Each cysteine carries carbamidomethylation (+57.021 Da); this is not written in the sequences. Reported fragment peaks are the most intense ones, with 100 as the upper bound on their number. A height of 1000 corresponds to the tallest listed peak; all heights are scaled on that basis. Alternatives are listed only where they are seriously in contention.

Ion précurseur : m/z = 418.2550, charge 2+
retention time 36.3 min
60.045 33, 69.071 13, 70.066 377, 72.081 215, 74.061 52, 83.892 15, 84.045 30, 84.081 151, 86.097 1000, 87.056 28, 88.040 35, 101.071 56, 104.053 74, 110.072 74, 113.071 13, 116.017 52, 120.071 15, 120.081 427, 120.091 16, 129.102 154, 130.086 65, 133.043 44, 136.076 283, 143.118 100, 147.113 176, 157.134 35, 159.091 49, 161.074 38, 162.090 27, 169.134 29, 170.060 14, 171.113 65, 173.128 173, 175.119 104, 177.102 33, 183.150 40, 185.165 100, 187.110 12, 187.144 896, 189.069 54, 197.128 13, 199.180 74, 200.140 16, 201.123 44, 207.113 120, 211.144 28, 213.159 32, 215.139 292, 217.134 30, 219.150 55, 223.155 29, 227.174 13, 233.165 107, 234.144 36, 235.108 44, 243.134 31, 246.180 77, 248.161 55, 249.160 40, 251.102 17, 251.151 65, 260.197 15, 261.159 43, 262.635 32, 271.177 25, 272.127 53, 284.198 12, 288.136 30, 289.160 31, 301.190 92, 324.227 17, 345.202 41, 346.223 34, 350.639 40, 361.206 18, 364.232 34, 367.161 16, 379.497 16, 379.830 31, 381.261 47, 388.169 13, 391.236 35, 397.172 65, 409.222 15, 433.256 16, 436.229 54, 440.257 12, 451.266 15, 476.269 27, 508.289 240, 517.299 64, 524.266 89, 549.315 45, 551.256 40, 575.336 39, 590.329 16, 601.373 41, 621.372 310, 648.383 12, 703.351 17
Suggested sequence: TLIGYLR
Match confidence: strong
Next best: -
Precursor mass error: -1.1 ppm
Matched intensity: 40%
Backbone bonds with an ion: 4 of 6
From protein: U6 snRNA-associated Sm-like protein LSm1 (LSM1, A0A9P0CPW1)
Organism: Psylliodes chrysocephalus
Ion assignments: 86.097: Imm-L/I | 187.144: a2 | 621.372: y5 | 215.139: b2 | 136.076: Imm-Y | 508.289: y4 | 175.119: y1 | 74.061: a1 | 271.177: y2-NH3 | 433.256: y3-H2O | 451.266: y3 | 197.128: b2-H2O | 284.198: internal LIG

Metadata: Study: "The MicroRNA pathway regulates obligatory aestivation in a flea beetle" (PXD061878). This sample is of Psylliodes chrysocephalus origin. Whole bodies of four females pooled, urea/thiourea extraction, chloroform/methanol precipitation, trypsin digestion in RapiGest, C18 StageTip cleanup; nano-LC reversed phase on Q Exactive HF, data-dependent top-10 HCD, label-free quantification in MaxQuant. Sample details: material: whole body, adult females (pool of 4). The enzyme used for digestion was trypsin. The peptide ions were fragmented by HCD.